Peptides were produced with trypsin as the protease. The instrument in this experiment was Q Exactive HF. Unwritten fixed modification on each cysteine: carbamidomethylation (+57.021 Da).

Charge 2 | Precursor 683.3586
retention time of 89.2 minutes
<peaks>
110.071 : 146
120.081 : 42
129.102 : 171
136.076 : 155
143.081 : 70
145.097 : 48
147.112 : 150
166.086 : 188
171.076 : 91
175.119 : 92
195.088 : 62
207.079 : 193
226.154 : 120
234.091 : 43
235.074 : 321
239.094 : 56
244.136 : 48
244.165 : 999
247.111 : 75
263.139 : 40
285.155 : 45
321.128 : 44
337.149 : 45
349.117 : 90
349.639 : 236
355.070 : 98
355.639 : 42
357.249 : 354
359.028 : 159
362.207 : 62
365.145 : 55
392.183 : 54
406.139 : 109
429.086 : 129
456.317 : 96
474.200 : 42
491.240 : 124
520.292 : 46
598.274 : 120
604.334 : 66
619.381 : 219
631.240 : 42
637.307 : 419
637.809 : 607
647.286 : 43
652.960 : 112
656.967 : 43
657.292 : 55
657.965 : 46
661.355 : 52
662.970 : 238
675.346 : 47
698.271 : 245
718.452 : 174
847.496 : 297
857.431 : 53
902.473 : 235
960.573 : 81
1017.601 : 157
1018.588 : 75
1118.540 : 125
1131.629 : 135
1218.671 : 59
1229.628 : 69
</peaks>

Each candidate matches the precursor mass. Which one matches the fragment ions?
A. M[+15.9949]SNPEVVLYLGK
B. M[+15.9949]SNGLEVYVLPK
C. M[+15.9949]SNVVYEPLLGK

The peptide is M[+15.9949]SNGLEVYVLPK (B). Number of matched b and y ions: 6 for A, 14 for B and 6 for C.

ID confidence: 99%
Matched peaks:
mz,ion
147.11,y1
244.17,y2
357.25,y3
456.32,y4
619.38,y5
718.45,y6
847.50,y7
960.57,y8
1017.60,y9
1131.63,y10
1218.67,y11
235.07,b2
349.12,b3
406.14,b4
129.10,y1-H2O
226.15,y2-H2O
171.08,b2-CH4SO
631.24,b6-NH3
207.08,a2
263.14,int VY
285.16,int NGL
362.21,int VYV
392.18,int EVY
136.08,immonium Y